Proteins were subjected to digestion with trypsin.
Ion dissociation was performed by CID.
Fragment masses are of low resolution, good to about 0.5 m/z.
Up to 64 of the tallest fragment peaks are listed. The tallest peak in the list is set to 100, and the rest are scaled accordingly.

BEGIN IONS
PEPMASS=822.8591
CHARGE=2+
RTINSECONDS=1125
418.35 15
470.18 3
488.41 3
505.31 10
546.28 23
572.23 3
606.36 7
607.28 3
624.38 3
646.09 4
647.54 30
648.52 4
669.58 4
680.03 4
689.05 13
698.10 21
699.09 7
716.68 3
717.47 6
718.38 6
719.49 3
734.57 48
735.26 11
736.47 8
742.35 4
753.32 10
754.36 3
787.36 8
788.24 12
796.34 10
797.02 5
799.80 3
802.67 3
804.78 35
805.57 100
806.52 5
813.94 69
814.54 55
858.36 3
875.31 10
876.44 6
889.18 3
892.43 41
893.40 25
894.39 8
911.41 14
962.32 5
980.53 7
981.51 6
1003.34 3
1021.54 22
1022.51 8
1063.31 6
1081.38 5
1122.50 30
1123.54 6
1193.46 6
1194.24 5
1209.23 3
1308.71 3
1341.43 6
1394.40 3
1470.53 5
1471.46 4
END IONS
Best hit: SYSNATESASTQNER (confidence 99%)
Mods: none; Molecular formula: C64H101N21O30; Precursor mass error: +0.8 ppm; Explained intensity: 65%; Source protein: Multidrug resistance efflux pump (SAMN02745229_00977, A0A1M5WAN8); Location: 260-274; Species: Butyrivibrio fibrisolvens; Precursor neutral mass: 1643.704 Da
Labelled peaks: y7 (805.57) | p-H2O++ (813.94) | y6 (734.57) | y8 (892.43) | y5 (647.54) | y10 (1122.50) | y4 (546.28) | y9 (1021.54) | y13++ (698.10) | y3 (418.35) | b9 (911.41) | y13-H2O++ (689.05) | b7-H2O (735.26) | b7 (753.32) | b5-H2O (505.31) | y7-H2O (787.36) | y9 M+1 (1022.51) | b6-H2O (606.36) | b10-H2O (980.53) | y6-NH3 (717.47) | y10 M+1 (1123.54) | y7 M+1 (806.52) | b14 (1470.53) | b14 M+1 (1471.46) | y5 M+1 (648.52) | b7 M+1 (754.36) | b6 (624.38)